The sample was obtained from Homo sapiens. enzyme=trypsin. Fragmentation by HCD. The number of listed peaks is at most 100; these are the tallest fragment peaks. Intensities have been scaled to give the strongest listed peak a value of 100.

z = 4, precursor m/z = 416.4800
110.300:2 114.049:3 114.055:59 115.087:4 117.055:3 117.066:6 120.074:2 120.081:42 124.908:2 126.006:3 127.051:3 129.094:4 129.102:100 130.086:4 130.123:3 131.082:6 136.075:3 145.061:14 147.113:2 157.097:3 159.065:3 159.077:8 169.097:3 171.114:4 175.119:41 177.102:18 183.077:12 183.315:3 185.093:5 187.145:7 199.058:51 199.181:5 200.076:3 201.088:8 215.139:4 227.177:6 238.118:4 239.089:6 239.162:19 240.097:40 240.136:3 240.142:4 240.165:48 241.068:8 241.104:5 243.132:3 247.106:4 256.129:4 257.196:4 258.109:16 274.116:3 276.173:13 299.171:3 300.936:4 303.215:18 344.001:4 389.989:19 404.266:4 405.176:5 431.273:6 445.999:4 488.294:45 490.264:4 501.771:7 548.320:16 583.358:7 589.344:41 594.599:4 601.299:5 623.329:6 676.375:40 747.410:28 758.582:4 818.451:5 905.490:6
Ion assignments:
b1	114.055
internal SG-CO	117.066
imm F	120.081
internal SG-H2O	127.051
internal SA-CO	131.082
internal SG	145.061
internal PS-CO	157.097
internal SA	159.077
y1	175.119
b2-H2O	183.077
internal PS	185.093
b2	201.088
internal PSA-H2O	238.118
b3-H2O	240.097
internal PSA	256.129
internal KK	257.196
b3	258.109
internal FK	276.173
y2	303.215
internal FKK	404.266
b4	405.176
y3	431.273
y4	488.294
y10++	501.771
y5	589.344
y6	676.375
y7	747.410
y8	818.451
y9	905.490
Best match: (ac)-ASGFKKPSAASTGQKR - 99%
Mods: acetylation on the N-terminus | Formula: C71H119N23O23 | Theoretical neutral mass: 1661.8849 Da | Error: +3.6 ppm | Matched intensity: 54% | Backbone bonds with an ion: 14 of 15 | From protein: Centrin-1 (CETN1, Q12798) | Location: 2-17 | Protein's organism: Homo sapiens | Order not shown by the fragments: none